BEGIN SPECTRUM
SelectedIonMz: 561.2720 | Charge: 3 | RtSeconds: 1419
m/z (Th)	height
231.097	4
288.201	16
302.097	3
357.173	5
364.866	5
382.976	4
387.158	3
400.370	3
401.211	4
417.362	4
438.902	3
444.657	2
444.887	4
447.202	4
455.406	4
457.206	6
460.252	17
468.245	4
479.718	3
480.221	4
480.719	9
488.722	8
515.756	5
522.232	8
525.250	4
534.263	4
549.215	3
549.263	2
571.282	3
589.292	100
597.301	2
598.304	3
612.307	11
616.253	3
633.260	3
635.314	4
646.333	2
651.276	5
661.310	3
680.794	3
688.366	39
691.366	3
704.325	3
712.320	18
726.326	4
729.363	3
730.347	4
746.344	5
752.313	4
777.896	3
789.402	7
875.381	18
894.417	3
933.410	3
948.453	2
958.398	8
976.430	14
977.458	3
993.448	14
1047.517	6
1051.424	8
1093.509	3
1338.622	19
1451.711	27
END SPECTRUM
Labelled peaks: 288.201 y2 +LR, 460.252 y4 +GD, 589.292 y5 +E, 688.366 y6 +V, 789.402 y7 +T, 612.307 y10(2+) +RDY, 1338.622 y11 +D, 1451.711 y12 +I, 231.097 b2 +ET, 730.347 b6, 447.202 b7(2+) +Y, 1093.509 b9 +TV, 571.282 y5-H2O, 525.250 y9-H2O(2+), 661.310 y11-NH3(2+), 597.301 b5-H2O, 712.320 b6-H2O, 875.381 b7-H2O, 976.430 b8-H2O, 488.722 b8-H2O(2+), 302.097 internal-EGD, 387.158 internal-DRD
Peptide: ETIDRDYTVEGDLR
Reliability: 99%
PTMs: none; Chemical formula: C70H112N20O28; Error: -0.8 ppm; Intensity explained: 64%; Bonds covered: 9 of 13; Protein's organism: Caulobacter vibrioides; Measured neutral mass: 1680.794 Da; Residues the ladder does not order: E1-T2, R5-D6, G11-D12, L13-R14

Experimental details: The material is from Caulobacter vibrioides NA1000. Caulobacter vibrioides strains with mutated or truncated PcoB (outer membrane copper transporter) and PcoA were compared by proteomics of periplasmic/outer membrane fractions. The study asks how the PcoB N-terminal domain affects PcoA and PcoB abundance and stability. Sample details: strain: NA1000; medium: PYE. Digestion of the proteins employed trypsin. The data come from timsTOF Pro.